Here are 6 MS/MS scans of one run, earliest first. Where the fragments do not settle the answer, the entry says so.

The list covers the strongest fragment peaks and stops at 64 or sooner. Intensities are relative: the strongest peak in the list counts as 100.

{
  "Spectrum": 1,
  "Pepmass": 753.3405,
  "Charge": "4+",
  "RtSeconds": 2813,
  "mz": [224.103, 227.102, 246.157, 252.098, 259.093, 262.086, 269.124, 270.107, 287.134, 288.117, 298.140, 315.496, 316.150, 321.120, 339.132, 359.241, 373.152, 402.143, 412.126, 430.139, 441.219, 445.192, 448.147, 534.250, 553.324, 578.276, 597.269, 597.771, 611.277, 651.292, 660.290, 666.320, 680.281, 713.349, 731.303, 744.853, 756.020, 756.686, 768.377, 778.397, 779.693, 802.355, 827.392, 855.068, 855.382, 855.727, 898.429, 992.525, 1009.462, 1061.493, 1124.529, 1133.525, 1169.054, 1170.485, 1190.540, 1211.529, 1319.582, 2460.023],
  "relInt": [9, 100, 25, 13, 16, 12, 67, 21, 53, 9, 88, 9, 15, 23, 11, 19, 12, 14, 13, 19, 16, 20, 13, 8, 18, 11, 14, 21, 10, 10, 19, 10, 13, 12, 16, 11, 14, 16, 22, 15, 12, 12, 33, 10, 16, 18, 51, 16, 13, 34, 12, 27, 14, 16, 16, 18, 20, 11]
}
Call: EGTC(cam)PEAPTDEC(cam)KPVKW(ox)C(cam)ALSHHER [uncertain, 40%]
Peak annotations: [(441.219, "y3"), (578.276, "y4"), (778.397, "y6"), (1009.462, "y8"), (1211.529, "y9"), (768.377, "y12^2+"), (1133.525, "y18^2+"), (756.020, "y18^3+"), (1169.054, "y19^2+"), (779.693, "y19^3+"), (855.068, "y21^3+"), (288.117, "b3"), (448.147, "b4"), (287.134, "y2-NH3"), (597.269, "y9-H2O^2+"), (1124.529, "y18-H2O^2+"), (270.107, "b3-H2O"), (430.139, "b4-H2O"), (298.140, "internal-PEA"), (731.303, "internal-PTDEC(cam)K")]

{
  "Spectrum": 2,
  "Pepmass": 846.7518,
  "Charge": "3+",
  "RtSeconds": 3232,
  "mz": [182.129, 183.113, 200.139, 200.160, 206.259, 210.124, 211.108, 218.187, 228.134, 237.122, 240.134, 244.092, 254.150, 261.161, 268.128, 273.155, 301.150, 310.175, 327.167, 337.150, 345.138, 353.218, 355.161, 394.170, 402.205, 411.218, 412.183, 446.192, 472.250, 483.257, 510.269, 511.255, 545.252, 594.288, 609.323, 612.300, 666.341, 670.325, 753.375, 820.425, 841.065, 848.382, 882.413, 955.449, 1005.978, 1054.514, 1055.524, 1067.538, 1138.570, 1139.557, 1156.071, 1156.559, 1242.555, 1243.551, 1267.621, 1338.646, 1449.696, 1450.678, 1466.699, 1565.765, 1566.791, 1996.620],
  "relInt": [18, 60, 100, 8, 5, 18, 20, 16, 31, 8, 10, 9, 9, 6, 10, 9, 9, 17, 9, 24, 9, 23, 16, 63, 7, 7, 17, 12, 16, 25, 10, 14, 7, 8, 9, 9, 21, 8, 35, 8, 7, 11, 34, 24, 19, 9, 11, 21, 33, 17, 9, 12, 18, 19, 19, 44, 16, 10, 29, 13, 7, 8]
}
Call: QVGSGVTTDQVQAEAK(cam)ESGPTTYK [probable, 90%]
Explained intensity: 58%
Peak annotations: [(310.175, "y2"), (411.218, "y3"), (609.323, "y5"), (666.341, "y6"), (753.375, "y7"), (882.413, "y8"), (1067.538, "y9"), (1138.570, "y10"), (1267.621, "y11"), (1338.646, "y12"), (1466.699, "y13"), (1565.765, "y14"), (955.449, "y17^2+"), (1005.978, "y18^2+"), (1055.524, "y19^2+"), (1156.071, "y22^2+"), (228.134, "b2"), (1449.696, "y13-NH3"), (210.124, "b2-H2O"), (211.108, "b2-NH3"), (268.128, "b3-NH3"), (355.161, "b4-NH3"), (412.183, "b5-NH3"), (510.269, "b6-H2O"), (511.255, "b6-NH3"), (612.300, "b7-NH3"), (1054.514, "b11-H2O"), (200.139, "a2"), (841.065, "precursor-NH3^3+"), (244.092, "internal-DQ"), (301.150, "internal-VGSG"), (345.138, "internal-TDQ")]

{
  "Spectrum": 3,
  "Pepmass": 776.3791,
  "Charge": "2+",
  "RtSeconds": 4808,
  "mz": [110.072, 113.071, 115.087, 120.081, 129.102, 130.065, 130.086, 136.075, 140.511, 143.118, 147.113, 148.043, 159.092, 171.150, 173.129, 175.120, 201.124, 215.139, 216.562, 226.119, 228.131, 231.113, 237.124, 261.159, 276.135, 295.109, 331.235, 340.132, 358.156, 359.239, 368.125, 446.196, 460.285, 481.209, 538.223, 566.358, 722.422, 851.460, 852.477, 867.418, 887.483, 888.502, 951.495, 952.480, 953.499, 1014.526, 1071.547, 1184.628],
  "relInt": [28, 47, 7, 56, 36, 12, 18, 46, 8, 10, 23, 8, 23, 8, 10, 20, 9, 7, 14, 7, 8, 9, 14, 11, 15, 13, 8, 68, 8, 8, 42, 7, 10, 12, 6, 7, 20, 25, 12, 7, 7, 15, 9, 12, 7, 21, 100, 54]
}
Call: (cam)-M(ox)YLGYEYVTAIR [uncertain, 60%]
Peak annotations: [(175.120, "y1"), (359.239, "y3"), (460.285, "y4"), (722.422, "y6"), (851.460, "y7"), (1014.526, "y8"), (1071.547, "y9"), (1184.628, "y10"), (368.125, "b2"), (481.209, "b3"), (538.223, "b4"), (340.132, "a2"), (173.129, "internal-VT-CO"), (201.124, "internal-VT"), (136.075, "immonium Y")]

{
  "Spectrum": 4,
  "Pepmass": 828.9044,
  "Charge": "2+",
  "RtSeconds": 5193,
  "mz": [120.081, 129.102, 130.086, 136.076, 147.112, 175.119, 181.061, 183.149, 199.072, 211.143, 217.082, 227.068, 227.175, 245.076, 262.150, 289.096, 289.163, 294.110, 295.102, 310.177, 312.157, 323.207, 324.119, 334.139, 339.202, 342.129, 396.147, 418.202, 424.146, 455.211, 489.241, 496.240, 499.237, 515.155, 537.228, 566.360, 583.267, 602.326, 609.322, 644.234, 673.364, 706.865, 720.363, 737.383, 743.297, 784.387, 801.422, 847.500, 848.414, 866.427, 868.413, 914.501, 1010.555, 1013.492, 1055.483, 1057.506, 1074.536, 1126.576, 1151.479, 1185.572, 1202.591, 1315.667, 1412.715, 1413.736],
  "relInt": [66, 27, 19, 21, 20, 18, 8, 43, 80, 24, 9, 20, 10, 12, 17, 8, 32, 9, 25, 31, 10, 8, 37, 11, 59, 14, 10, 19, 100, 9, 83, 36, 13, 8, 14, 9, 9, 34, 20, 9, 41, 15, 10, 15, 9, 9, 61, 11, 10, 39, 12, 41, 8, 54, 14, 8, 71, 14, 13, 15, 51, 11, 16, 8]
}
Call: (ac)-DSPIQC(cam)IQAIAENR [probable, 85%]
Explained intensity: 51%
Peak annotations: [(175.119, "y1"), (289.163, "y2"), (418.202, "y3"), (489.241, "y4"), (602.326, "y5"), (673.364, "y6"), (801.422, "y7"), (914.501, "y8"), (1074.536, "y9"), (1202.591, "y10"), (1315.667, "y11"), (1412.715, "y12"), (706.865, "y12^2+"), (245.076, "b2"), (342.129, "b3"), (455.211, "b4"), (583.267, "b5"), (743.297, "b6"), (1055.483, "b9"), (784.387, "y7-NH3"), (1057.506, "y9-NH3"), (1185.572, "y10-NH3"), (227.068, "b2-H2O"), (324.119, "b3-H2O"), (217.082, "a2"), (183.149, "internal-PI-CO"), (211.143, "internal-PI"), (289.096, "internal-QC(cam)"), (339.202, "internal-PIQ")]

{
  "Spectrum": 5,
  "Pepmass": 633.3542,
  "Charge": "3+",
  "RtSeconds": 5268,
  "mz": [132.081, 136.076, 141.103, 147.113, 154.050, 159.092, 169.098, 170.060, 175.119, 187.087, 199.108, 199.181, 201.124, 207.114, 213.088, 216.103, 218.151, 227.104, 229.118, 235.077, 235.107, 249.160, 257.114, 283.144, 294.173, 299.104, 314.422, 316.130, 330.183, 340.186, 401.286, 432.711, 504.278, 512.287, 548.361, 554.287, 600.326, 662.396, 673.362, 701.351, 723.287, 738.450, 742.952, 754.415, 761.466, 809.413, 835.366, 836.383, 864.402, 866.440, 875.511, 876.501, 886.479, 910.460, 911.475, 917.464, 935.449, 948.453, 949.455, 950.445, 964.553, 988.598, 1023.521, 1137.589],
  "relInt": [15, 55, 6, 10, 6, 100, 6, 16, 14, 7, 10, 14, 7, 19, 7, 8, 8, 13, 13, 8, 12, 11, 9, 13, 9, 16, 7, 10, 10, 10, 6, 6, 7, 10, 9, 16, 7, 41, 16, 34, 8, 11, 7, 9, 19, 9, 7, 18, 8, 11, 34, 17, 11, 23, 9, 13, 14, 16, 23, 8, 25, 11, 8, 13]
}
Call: (+26)-TELRPGETLNVNFLLR [favoured, 75%]
Peak annotations: [(175.119, "y1"), (401.286, "y3"), (548.361, "y4"), (662.396, "y5"), (761.466, "y6"), (875.511, "y7"), (988.598, "y8"), (257.114, "b2"), (809.413, "b7"), (910.460, "b8"), (512.287, "b9^2+"), (1137.589, "b10"), (229.118, "a2")]

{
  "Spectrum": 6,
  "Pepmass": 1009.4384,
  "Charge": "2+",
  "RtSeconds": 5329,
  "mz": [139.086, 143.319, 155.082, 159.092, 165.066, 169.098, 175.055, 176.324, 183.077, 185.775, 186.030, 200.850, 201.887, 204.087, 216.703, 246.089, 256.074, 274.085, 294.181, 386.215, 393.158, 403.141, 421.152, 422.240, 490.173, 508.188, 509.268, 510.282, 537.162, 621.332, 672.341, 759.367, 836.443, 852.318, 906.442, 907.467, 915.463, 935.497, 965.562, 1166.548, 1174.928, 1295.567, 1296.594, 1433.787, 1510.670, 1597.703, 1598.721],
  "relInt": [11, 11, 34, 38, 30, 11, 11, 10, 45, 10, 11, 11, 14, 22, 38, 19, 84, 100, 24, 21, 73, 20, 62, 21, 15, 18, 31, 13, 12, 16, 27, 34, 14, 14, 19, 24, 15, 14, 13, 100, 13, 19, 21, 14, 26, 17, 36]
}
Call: (ac)-C(cam)AFSSQEPYFSYSGAFK [probable, 85%]
Explained intensity: 57%
Peak annotations: [(294.181, "y2"), (422.240, "y4"), (509.268, "y5"), (672.341, "y6"), (759.367, "y7"), (906.442, "y8"), (1166.548, "y10"), (1510.670, "y13"), (1597.703, "y14"), (274.085, "b2"), (421.152, "b3"), (508.188, "b4"), (852.318, "b7"), (256.074, "b2-H2O"), (403.141, "b3-H2O"), (490.173, "b4-H2O"), (175.055, "a1"), (246.089, "a2"), (393.158, "a3")]

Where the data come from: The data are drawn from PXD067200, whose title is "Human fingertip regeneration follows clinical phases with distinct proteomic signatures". Taxon: Homo sapiens. Human fingertip amputations were treated with a silicone finger cap with a reservoir from which wound fluid was collected at regular intervals during regeneration. Wound fluid proteomes were profiled by gel-based LC-MS/MS to characterize four clinically defined regeneration phases (coagulation, hypergranulation, proliferation, epithelialization). Each wound fluid sample was separated on a gel and cut into several regions that were measured separately. The digest was prepared with trypsin. Acquisition instrument: Q Exactive HF.